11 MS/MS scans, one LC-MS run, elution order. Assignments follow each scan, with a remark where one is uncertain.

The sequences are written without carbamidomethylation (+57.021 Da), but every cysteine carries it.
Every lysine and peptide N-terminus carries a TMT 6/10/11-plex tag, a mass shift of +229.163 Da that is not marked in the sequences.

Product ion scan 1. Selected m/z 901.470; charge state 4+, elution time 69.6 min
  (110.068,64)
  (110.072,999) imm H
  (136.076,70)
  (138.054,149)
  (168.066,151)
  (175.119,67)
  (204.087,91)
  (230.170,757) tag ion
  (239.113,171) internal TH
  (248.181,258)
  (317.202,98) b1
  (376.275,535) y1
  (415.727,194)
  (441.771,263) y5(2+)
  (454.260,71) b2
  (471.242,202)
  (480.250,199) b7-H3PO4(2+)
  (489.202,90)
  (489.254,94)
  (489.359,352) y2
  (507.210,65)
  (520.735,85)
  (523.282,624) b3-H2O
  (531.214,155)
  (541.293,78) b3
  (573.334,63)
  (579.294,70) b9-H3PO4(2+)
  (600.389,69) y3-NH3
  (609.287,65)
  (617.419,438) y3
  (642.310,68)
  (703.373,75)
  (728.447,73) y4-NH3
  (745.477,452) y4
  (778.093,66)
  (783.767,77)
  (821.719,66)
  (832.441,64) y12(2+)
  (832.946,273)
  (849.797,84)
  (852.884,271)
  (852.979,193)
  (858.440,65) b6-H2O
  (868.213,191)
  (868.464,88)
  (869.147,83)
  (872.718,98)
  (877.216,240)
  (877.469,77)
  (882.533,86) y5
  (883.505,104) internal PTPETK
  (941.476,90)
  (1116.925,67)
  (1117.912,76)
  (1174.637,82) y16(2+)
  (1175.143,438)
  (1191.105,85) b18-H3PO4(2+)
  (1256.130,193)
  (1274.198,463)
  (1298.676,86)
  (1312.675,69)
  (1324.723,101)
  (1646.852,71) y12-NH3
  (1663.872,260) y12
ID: SHSPTHT[Phospho]PTPETKPPTEDELHQQIK
Match confidence: very low
Not ruled out: SHSPT[Phospho]HTPTPETKPPTEDELHQQIK, very low; SHS[Phospho]PTHTPTPETKPPTEDELHQQIK, very low; SHSPTHTPT[Phospho]PETKPPTEDELHQQIK, very low
Positional isomers that this scan does not fully resolve.

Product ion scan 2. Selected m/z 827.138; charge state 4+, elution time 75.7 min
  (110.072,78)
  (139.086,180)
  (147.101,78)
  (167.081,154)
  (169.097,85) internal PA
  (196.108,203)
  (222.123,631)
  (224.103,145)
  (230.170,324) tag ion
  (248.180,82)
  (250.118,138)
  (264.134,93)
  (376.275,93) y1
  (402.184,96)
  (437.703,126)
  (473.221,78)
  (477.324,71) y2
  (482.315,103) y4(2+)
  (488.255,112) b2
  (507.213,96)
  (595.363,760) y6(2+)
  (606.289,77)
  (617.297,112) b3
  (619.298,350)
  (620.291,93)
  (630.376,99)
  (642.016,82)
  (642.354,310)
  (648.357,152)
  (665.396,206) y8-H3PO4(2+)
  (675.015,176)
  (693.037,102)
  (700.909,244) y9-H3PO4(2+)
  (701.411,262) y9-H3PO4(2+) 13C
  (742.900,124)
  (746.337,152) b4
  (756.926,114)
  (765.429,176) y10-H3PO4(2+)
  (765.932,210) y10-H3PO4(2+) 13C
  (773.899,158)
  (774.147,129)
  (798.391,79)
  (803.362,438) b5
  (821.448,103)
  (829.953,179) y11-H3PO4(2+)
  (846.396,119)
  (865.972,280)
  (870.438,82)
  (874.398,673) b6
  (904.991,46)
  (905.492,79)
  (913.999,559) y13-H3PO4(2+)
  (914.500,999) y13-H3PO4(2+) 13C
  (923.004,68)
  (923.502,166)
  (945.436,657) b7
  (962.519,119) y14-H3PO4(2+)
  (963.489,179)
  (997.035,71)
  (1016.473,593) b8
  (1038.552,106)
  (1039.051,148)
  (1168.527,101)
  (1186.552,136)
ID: EEEEGAAATS[Phospho]PPAEEAAS[Phospho]PEKETK
Match confidence: high
Not ruled out: none
Mods: phosphorylation on S10 and phosphorylation on S18 | Calculated monoisotopic mass: 3304.5245 Da | Order not shown by the fragments: E1-E2, T9-S18, P19-E20, K21-E22

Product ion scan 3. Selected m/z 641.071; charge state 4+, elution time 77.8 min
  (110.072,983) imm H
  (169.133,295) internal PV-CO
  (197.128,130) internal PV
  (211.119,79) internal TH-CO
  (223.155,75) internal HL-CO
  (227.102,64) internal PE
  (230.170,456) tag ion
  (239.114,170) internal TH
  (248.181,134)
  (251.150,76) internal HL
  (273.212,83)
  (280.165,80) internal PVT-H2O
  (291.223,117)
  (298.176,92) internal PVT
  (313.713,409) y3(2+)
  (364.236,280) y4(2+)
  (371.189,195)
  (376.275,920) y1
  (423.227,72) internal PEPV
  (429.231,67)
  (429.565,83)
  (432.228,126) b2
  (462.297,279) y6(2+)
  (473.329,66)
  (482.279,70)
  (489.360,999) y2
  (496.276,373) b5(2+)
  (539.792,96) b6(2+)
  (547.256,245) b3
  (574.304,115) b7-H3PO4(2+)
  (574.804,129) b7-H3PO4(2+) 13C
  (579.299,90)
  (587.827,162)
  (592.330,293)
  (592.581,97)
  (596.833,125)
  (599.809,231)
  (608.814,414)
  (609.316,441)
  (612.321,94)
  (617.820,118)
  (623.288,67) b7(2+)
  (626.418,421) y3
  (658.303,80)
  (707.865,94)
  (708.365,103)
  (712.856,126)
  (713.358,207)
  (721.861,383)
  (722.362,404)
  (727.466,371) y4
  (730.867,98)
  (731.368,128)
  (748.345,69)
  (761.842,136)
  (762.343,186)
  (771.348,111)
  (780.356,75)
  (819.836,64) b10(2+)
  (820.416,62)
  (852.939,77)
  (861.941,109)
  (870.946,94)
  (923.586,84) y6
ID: SDDSKSS[Phospho]S[Phospho]PEPVTHLK
Match confidence: high
Not ruled out: SDDSKS[Phospho]SS[Phospho]PEPVTHLK, very low
Positional isomers that this scan does not fully resolve.
Mods: phosphorylation on S7 and phosphorylation on S8 | Calculated monoisotopic mass: 2560.2432 Da | Order not shown by the fragments: S1-D2, S4-K5, S8-E10, P11-V12

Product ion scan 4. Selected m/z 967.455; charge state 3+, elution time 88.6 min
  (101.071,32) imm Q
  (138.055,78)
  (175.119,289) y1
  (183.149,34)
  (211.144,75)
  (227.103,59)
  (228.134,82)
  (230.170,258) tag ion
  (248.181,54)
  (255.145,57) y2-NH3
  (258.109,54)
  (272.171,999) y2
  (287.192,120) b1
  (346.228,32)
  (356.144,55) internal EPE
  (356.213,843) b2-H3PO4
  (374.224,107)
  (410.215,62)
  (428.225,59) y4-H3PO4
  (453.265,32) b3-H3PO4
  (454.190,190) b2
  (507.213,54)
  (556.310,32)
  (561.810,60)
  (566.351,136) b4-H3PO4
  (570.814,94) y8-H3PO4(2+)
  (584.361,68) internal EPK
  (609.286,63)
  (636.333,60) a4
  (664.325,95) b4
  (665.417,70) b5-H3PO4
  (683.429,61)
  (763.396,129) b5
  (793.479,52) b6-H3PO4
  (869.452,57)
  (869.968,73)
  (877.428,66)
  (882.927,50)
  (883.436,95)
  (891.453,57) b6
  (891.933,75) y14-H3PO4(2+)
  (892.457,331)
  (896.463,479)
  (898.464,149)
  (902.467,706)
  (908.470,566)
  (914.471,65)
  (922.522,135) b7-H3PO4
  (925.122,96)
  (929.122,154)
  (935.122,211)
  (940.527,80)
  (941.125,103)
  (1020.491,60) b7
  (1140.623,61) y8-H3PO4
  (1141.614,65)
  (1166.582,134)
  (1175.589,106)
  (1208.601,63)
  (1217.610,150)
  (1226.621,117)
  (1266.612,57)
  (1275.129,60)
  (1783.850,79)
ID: GS[Phospho]PIVQEPEEASEPKEESS[Phospho]PR
Match confidence: high
Not ruled out: GS[Phospho]PIVQEPEEASEPKEES[Phospho]SPR, very low
Positional isomers that this scan does not fully resolve.
Mods: phosphorylation on S2 and phosphorylation on S19 | Calculated monoisotopic mass: 2899.3295 Da | Order not shown by the fragments: P3-I4, P8-S19

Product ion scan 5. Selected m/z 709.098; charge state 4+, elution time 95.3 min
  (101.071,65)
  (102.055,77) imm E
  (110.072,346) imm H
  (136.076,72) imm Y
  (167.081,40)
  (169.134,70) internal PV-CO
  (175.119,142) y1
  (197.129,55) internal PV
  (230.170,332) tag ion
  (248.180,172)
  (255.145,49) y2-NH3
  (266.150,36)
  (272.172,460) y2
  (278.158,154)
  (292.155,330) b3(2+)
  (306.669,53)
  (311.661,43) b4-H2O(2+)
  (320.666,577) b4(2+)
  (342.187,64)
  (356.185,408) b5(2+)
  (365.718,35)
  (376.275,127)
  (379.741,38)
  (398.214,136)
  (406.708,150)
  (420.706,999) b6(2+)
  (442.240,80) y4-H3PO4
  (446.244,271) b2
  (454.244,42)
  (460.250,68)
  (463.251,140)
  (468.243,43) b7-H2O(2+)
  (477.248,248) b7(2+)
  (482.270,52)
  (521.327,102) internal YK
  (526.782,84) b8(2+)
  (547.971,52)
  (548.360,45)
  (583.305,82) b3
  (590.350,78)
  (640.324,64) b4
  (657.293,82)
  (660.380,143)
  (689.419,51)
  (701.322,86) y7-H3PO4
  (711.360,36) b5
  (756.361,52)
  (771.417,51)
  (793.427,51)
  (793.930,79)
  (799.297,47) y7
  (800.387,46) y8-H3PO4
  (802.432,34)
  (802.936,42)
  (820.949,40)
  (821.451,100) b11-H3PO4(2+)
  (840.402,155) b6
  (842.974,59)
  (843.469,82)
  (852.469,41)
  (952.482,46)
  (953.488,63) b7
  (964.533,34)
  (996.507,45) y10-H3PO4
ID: TDHGAEIVYKS[Phospho]PVVSGDTS[Phospho]PR
Match confidence: low
Not ruled out: TDHGAEIVYKS[Phospho]PVVS[Phospho]GDTSPR, very low
Positional isomers that this scan does not fully resolve.

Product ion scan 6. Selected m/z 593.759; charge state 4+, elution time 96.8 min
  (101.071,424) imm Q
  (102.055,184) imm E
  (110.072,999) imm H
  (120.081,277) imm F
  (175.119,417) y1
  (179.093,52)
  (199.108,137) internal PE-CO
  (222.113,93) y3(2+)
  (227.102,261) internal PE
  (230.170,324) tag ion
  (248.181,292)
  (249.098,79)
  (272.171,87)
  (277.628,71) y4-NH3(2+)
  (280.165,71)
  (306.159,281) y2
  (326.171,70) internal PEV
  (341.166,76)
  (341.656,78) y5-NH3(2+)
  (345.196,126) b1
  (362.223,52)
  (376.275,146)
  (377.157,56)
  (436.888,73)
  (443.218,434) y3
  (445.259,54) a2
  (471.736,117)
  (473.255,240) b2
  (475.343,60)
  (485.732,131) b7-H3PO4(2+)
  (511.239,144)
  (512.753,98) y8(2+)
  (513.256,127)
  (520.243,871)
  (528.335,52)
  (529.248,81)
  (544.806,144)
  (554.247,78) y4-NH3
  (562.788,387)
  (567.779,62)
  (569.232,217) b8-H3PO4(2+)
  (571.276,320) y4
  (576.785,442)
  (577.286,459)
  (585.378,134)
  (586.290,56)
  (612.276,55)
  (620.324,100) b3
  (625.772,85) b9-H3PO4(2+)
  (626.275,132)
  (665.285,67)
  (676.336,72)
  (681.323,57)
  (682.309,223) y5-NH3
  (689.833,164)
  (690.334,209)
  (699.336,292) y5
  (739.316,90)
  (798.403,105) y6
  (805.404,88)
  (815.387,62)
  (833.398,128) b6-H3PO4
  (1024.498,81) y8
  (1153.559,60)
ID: DQFGS[Phospho]SHS[Phospho]LPEVQQHMR
Match confidence: low
Not ruled out: DQFGSS[Phospho]HS[Phospho]LPEVQQHMR, low
Positional isomers that this scan does not fully resolve.

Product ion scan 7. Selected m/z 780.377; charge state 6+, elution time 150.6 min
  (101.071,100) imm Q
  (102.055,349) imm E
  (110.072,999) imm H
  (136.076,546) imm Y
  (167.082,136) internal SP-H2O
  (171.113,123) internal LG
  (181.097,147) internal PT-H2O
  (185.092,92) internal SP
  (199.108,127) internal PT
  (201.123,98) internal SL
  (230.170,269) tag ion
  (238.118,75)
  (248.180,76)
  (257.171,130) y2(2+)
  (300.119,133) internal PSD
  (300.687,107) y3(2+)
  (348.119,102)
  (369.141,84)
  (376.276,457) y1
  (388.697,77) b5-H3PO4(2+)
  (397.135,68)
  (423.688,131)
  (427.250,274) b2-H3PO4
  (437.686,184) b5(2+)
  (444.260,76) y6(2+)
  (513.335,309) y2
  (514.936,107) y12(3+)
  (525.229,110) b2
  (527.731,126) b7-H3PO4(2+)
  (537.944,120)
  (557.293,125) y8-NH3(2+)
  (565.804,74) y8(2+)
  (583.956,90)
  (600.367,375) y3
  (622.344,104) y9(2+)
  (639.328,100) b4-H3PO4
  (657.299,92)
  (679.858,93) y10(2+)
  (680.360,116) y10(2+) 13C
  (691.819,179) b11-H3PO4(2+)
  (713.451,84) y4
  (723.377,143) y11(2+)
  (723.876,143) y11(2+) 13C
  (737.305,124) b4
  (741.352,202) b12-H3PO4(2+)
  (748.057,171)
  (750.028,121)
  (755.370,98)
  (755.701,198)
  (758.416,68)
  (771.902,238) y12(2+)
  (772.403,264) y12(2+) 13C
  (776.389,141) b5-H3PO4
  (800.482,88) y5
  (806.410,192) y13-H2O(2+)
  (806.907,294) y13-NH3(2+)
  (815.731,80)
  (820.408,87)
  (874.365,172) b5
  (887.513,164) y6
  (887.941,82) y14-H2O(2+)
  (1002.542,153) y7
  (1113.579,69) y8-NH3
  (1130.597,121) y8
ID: QS[Phospho]PDHPT[Phospho]LGASVLHITENGPTEVDYSPSDIQDSSLSHK
Match confidence: low
Not ruled out: QS[Phospho]PDHPTLGAS[Phospho]VLHITENGPTEVDYSPSDIQDSSLSHK, very low; QS[Phospho]PDHPTLGASVLHITENGPTEVDYS[Phospho]PSDIQDSSLSHK, very low
Positional isomers that this scan does not fully resolve.

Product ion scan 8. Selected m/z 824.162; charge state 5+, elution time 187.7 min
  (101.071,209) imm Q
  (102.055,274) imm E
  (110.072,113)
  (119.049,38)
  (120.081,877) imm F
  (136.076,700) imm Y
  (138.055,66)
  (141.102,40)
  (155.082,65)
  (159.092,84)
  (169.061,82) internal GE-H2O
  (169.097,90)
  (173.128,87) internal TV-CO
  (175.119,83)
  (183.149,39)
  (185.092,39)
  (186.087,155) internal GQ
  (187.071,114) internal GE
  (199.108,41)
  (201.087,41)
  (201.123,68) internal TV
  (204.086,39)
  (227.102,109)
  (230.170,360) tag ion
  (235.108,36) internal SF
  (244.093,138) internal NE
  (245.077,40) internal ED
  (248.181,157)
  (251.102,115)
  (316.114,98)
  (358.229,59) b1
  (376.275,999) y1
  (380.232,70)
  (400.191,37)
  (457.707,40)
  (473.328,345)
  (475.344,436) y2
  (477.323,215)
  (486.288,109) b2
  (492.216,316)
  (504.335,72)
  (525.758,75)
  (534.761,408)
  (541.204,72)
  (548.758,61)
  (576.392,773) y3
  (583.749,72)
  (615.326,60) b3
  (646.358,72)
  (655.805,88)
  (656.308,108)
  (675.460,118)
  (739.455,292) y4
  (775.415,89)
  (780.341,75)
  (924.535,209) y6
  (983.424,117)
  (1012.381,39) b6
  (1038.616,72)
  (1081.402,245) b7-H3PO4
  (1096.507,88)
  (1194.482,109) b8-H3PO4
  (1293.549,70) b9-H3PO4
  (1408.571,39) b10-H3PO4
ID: QQES[Phospho]DDS[Phospho]LVDYGEGGEGQFNEDGSFIGQYTVK
Match confidence: high
Not ruled out: none
Mods: phosphorylation on S4 and phosphorylation on S7 | Calculated monoisotopic mass: 4115.7604 Da | Order not shown by the fragments: S4-D6, S7-I26, G27-Q28

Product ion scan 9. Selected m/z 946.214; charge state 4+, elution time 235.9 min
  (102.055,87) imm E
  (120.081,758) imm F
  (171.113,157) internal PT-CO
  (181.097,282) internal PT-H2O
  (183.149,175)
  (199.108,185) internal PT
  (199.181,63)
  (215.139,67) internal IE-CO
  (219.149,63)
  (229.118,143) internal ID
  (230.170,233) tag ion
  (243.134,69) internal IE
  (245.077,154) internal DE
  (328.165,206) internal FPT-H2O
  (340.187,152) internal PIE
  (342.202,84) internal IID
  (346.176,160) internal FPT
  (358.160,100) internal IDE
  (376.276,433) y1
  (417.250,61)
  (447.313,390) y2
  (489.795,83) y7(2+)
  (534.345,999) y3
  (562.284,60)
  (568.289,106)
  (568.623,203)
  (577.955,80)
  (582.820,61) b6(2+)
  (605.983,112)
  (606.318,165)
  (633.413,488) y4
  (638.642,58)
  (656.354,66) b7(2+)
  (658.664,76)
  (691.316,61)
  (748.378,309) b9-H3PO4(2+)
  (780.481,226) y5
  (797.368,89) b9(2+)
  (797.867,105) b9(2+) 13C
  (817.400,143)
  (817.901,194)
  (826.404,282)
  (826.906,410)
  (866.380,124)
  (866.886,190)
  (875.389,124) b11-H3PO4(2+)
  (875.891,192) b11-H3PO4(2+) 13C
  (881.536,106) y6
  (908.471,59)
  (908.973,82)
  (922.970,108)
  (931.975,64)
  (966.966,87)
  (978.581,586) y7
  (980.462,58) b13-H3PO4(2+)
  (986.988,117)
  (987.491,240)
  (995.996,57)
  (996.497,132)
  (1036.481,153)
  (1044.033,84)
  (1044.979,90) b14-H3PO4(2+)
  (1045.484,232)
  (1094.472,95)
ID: MKESETFS[Phospho]DSS[Phospho]PIEIIDEFPTFVSAK
Match confidence: moderate
Not ruled out: MKESETFS[Phospho]DS[Phospho]SPIEIIDEFPTFVSAK, very low
Positional isomers that this scan does not fully resolve.

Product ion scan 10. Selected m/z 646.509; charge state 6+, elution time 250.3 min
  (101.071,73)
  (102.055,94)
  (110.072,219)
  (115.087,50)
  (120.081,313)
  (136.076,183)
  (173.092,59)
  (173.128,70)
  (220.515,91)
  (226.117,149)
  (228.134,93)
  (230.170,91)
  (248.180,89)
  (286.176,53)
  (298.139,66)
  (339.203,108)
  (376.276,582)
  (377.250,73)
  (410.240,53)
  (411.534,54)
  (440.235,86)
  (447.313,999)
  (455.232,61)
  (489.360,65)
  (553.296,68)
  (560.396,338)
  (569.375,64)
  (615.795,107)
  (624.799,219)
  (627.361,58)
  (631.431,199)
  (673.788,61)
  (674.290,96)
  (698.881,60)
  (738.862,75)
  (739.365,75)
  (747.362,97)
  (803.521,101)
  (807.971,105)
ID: no confident match

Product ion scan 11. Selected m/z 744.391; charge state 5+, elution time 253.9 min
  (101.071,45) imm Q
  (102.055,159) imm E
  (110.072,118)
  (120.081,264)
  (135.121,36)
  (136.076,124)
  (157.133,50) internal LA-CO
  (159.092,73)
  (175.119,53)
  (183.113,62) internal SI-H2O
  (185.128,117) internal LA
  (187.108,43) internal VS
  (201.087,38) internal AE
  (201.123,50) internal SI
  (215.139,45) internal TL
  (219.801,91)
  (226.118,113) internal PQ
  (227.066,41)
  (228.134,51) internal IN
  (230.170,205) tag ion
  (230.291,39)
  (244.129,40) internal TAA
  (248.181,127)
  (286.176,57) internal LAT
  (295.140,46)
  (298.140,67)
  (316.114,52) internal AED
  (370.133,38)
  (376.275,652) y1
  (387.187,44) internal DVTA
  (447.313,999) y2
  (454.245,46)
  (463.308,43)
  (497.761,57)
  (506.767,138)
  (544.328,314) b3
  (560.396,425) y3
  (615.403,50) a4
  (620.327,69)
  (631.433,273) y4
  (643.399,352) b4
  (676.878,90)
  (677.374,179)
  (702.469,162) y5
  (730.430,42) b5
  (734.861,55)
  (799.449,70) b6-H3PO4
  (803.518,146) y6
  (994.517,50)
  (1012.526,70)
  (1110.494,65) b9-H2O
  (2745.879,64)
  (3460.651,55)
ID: LSNVSS[Phospho]SGSINLLES[Phospho]PQLATLAEDVTAALAK
Match confidence: very low
Not ruled out: LSNVSSS[Phospho]GSINLLES[Phospho]PQLATLAEDVTAALAK, very low; LSNVSS[Phospho]S[Phospho]GSINLLESPQLATLAEDVTAALAK, very low; LSNVSS[Phospho]SGS[Phospho]INLLESPQLATLAEDVTAALAK, very low
Positional isomers that this scan does not fully resolve.

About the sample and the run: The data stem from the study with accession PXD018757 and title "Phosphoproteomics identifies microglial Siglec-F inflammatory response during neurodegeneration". The sample comes from Mus musculus. Experimental condition: method: TMT labelled, phosphopeptide enrichment, LC-MS/MS. Cleavage enzyme: trypsin. Fragmentation by HCD.